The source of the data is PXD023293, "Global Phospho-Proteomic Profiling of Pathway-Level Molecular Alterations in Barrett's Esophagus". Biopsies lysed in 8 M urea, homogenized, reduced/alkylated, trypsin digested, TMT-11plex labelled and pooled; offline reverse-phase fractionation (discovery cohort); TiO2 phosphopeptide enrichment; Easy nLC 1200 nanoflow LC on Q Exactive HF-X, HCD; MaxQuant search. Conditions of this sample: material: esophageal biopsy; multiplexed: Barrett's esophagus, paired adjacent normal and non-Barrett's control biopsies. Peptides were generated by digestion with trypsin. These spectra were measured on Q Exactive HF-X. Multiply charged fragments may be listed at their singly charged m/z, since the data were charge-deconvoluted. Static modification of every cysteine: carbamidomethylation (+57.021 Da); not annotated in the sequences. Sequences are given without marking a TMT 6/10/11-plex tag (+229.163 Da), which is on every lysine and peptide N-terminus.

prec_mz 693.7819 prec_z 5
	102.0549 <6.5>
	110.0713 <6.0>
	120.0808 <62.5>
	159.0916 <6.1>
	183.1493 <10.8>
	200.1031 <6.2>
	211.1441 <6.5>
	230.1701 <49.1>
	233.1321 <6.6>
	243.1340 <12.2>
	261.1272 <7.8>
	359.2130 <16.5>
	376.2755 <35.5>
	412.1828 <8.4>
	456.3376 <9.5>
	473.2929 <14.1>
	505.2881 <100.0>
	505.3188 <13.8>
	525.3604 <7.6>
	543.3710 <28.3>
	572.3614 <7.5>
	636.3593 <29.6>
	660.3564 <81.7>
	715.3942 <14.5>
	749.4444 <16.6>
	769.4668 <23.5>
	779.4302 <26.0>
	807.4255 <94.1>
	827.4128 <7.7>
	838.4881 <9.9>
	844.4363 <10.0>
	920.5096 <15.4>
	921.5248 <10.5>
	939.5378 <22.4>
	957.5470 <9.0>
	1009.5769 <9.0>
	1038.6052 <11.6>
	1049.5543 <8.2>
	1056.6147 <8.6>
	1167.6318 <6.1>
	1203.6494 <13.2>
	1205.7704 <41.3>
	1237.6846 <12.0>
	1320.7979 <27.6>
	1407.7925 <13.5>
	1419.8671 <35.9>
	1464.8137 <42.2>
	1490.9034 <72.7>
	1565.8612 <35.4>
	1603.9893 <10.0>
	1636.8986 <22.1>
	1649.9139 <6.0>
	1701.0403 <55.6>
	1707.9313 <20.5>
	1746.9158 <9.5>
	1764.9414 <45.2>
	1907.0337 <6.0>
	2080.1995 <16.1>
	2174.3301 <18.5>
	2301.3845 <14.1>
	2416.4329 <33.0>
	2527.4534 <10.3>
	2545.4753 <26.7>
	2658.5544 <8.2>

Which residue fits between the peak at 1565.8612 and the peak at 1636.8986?
Spacing 71.0374 -> alanine (A), residue mass 71.0371.

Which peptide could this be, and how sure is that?
LISPESTVM[Oxidation]LLEAQAATGGIIDPHRNEK
Match confidence: 99%

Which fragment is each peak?
y(1) 376.2755
y(2) 505.3188
y(6) 1009.5769
y(6)++ 505.2881
y(8) 1237.6846
y(10) 1407.7925
y(11) 1464.8137
y(12) 1565.8612
y(13) 1636.8986
y(14) 1707.9313
y(16) 1907.0337
b(2) 456.3376
b(3) 543.3710
b(5) 769.4668
b(7) 957.5470
b(8) 1056.6147
b(9) 1203.6494
b(3)-H2O 525.3604
b(6)-H2O 838.4881
b(7)-H2O 939.5378
b(8)-H2O 1038.6052
E immonium 102.0549
H immonium 110.0713
cleaved tag 230.1701

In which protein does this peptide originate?
Desmoplakin (DSP, P15924), residues 2039 to 2066.

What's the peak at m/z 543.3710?
m/z: 543.3710 | Ion: b(3) | Description: the first 3 residues (LIS), charge 1+

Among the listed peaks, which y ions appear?
y1, y2, y6, y8, y10, y11, y12, y13, y14 and y16.

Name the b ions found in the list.
b2, b3, b5, b7, b8 and b9.